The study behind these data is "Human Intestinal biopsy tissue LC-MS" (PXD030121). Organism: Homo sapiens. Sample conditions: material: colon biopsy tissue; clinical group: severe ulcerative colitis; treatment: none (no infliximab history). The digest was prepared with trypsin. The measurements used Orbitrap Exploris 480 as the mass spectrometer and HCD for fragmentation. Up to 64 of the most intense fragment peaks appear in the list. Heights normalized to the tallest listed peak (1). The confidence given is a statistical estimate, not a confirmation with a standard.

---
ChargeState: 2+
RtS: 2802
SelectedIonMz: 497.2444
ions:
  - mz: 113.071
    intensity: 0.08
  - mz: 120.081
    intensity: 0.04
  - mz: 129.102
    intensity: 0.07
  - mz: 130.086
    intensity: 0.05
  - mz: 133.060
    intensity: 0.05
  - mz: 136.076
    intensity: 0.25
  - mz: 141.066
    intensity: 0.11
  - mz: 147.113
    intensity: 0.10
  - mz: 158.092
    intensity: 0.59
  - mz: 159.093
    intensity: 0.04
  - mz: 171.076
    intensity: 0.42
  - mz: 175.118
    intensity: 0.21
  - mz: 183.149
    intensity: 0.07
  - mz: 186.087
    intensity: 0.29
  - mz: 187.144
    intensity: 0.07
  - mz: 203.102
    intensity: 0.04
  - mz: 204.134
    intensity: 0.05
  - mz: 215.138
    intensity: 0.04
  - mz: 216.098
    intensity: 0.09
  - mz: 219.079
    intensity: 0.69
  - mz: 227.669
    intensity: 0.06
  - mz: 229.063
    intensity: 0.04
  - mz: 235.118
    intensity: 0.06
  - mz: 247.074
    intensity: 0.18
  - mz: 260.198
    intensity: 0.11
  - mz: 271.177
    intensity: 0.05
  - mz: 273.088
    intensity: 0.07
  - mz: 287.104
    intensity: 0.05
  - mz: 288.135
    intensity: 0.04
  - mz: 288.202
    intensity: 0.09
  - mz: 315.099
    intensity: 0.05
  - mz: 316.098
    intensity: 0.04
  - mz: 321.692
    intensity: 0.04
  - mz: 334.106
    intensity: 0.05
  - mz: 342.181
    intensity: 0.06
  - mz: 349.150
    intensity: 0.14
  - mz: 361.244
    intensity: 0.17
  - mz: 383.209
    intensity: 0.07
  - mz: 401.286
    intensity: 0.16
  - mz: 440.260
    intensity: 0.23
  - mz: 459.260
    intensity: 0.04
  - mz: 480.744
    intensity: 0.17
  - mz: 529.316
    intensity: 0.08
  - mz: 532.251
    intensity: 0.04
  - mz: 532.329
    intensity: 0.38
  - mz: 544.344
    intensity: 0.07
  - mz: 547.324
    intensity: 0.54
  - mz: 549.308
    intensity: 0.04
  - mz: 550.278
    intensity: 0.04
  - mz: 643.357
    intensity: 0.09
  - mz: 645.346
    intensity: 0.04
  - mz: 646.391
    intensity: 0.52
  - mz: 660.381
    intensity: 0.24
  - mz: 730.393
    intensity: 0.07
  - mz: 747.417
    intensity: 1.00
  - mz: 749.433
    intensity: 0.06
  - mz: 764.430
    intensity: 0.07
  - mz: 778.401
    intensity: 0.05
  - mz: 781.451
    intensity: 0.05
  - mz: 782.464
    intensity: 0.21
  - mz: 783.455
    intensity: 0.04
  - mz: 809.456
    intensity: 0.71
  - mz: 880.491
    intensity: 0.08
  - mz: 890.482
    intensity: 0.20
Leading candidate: DMSQMILR
Chance of being right: 0.99
Elemental formula: C40H72N12O13S2 | Calculated mass: 992.4783 Da | Explained intensity: 39% | From protein: Protein-arginine deiminase type-2 (PADI2, Q9Y2J8) | Protein positions: 180-187 | Residues whose order the peaks leave open: D1-M2
Fragment annotation: y(1) 175.118 | y(2) 288.202 | y(3) 401.286 | y(4) 532.329 | y(5) 660.381 | y(6) 747.417 | b(2) 247.074 | b(3) 334.106 | y(1)-NH3 158.092 | y(2)-NH3 271.177 | y(5)-NH3 643.357 | y(6)-NH3 730.393 | b(2)-H2O 229.063 | b(3)-H2O 316.098 | a(2) 219.079
Likely interfering peptide: NAYVWTLK [z=2] - y(1) 147.113 | b(2) 186.087 | y(2) 260.198 | b(3) 349.150 | y(3) 361.244 | y(4) 547.324 | y(5) 646.391 | y(6) 809.456 | y(7) 880.491